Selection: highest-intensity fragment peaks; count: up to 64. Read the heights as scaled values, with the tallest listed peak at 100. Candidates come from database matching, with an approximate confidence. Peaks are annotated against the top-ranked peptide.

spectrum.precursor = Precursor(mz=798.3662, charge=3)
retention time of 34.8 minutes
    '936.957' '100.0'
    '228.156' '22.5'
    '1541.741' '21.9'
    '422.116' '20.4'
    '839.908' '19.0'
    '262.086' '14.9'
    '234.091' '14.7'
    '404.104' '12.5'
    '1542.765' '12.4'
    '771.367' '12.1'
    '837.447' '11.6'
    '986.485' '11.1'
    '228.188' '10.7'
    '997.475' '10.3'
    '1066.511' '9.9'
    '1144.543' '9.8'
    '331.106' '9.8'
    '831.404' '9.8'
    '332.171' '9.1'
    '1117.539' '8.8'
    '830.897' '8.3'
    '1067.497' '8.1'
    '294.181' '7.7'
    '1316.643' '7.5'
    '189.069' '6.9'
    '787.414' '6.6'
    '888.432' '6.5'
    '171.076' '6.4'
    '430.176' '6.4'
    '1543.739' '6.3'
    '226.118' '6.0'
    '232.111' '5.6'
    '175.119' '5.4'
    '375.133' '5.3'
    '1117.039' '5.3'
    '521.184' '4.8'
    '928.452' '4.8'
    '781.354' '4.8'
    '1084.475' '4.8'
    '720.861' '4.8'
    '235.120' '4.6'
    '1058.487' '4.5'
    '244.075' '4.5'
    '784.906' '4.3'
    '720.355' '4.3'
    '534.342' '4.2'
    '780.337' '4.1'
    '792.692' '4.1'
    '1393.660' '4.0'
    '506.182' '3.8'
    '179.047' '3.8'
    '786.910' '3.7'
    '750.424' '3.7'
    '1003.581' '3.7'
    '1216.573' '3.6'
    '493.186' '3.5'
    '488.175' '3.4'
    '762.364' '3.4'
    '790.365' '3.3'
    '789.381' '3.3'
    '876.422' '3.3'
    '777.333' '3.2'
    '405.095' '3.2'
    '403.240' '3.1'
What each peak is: y(16)^2+ 936.957, y(13) 1541.741, b(3) 422.116, y(14)^2+ 839.908, b(2) 262.086, a(2) 234.091, b(3)-H2O 404.104, y(13)^2+ 771.367, y(7) 837.447, y(17)^2+ 986.485, y(8) 997.475, y(18)^2+ 1066.511, y(9) 1144.543, y(14)-NH3^2+ 831.404, int(PPH) 332.171, y(19)^2+ isotope 1117.539, y(14)-H2O^2+ 830.897, int(VPP) 294.181, y(11) 1316.643, y(15)^2+ 888.432, int(PQ) 226.118, y(1) 175.119, y(19)^2+ 1117.039, b(4) 521.184, y(16)-NH3^2+ 928.452, int(PH) 235.120, b(2)-H2O 244.075, y(4) 534.342, precursor-NH3^3+ 792.692, y(6) 750.424, y(13)-H2O^2+ 762.364
Candidates, best first:
#1 C(+57.02)TC(+57.02)VPPHPQTAFC(+57.02)SSEFVIR, probability 0.99
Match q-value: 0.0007 | From protein: Metalloproteinase inhibitor 1 (TIMP1, O02722) | Position in protein: 24-43 | Organism: Equus caballus | Precursor neutral mass: 2392.077 Da | Specificity: one end was not made by the enzyme

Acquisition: The sample analysed here came from Equus caballus. Sample details: material: spermatozoa (semen pellet). Peptides were produced with trypsin as the protease. Mass spectrometer: Q Exactive HF. Fragmentation method: HCD.